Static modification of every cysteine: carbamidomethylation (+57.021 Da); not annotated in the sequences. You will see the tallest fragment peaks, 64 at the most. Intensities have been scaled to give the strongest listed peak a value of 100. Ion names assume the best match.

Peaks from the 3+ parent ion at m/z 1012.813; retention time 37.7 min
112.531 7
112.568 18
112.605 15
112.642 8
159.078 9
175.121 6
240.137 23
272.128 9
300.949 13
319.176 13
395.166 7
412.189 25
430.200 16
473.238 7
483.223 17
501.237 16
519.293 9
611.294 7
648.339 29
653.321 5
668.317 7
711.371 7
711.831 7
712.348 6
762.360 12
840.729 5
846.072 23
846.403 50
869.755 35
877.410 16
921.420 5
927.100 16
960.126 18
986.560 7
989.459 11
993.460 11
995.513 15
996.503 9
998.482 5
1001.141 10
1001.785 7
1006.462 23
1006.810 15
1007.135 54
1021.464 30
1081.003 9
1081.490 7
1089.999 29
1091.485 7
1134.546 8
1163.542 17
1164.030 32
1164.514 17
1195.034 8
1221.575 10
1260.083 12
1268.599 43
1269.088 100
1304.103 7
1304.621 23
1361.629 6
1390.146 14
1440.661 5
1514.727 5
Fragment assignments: 175.121 -> y(1), 319.176 -> y(3), 519.293 -> y(5), 648.339 -> y(6), 877.410 -> y(8), 1006.462 -> y(9), 1134.546 -> y(10), 1221.575 -> y(11), 611.294 -> y(11)(2+), 668.317 -> y(12)(2+), 711.831 -> y(13)(2+), 762.360 -> y(14)(2+), 1021.464 -> y(20)(2+), 1089.999 -> y(21)(2+), 1163.542 -> y(22)(2+), 1268.599 -> y(24)(2+), 1304.103 -> y(25)(2+), 1361.629 -> y(26)(2+), 1390.146 -> y(27)(2+), 927.100 -> y(27)(3+), 159.078 -> b(2), 430.200 -> b(5), 501.237 -> b(6), 711.371 -> b(8), 995.513 -> b(10), 1195.034 -> b(24)(2+), 1081.003 -> y(21)-H2O(2+), 1081.490 -> y(21)-NH3(2+), 1260.083 -> y(24)-NH3(2+), 240.137 -> b(3)-H2O, 412.189 -> b(5)-H2O, 483.223 -> b(6)-H2O, 473.238 -> a(6), 1006.810 -> prec-H2O(3+), 1007.135 -> prec-NH3(3+), 272.128 -> internal VGD
Candidate: ASVGDAPIFHGSGSTETSNSKENDESIGSR
Estimated probability: 99%
Also possible: none in contention
Modified residues: none; Theoretical neutral mass: 3035.3704 Da; Explained intensity: 54%; Bond coverage: 19 of 29; Observed mass: 3035.417 Da

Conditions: The sample: material: bacterial cells; medium: meat simulation medium; time: exponential growth phase. The proteins were cleaved with trypsin. The spectra come from Q Exactive HF-X, and fragmentation was by HCD.